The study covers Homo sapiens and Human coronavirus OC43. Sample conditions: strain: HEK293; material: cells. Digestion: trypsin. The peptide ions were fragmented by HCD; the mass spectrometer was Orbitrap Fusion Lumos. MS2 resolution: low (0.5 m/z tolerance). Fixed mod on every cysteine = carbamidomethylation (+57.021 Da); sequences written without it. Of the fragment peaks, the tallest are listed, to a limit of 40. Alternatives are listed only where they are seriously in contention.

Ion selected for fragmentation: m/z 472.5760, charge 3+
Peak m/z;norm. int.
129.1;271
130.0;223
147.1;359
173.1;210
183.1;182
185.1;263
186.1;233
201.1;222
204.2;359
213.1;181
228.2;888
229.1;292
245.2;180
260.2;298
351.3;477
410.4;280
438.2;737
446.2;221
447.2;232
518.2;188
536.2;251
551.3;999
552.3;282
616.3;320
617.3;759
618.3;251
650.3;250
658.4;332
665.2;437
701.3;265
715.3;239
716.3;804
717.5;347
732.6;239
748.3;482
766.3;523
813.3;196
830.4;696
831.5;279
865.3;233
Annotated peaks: [(147.1, "y1"), (204.2, "y2"), (351.3, "y3"), (438.2, "y4"), (551.3, "y5"), (650.3, "y6"), (536.2, "b4"), (665.2, "b5"), (766.3, "b6"), (865.3, "b7"), (129.1, "y1-18"), (518.2, "b4-18"), (748.3, "b6-18"), (552.3, "y5+i")]
Top hit: ERSYETVLSFGK
Estimated confidence: 0.99
Close rivals: n/a
Calculated mass: 1414.7092 Da | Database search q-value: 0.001 | Protein match: Receptor expression-enhancing protein 4 (REEP4, Q9H6H4) | Protein positions: 112-123 | Organism: Homo sapiens | Precursor neutral mass: 1414.706 Da